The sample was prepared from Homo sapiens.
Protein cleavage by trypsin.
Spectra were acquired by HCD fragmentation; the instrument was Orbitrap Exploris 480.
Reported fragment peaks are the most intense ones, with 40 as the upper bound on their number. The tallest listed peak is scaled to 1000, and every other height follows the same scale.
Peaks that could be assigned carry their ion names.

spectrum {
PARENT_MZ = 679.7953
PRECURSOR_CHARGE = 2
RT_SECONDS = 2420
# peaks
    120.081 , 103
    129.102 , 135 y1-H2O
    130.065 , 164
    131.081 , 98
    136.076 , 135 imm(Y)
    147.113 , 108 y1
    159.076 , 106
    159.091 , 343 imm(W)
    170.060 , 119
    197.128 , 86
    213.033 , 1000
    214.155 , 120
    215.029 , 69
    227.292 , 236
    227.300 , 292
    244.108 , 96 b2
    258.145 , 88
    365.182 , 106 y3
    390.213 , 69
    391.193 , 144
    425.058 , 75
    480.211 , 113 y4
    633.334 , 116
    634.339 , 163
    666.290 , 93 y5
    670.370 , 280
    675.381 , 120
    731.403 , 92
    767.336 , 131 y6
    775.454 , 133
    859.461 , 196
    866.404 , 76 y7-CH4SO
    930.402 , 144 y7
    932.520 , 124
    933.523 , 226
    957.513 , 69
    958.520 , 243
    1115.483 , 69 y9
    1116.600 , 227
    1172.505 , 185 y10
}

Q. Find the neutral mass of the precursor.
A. It comes to 1357.576 Da, via (m/z − 1.00728) × 2.

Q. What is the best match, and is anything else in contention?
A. WGGQYTWDM(+15.99)AK
Probability correct: 0.99
Alternatives: n/a

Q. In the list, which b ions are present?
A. b2.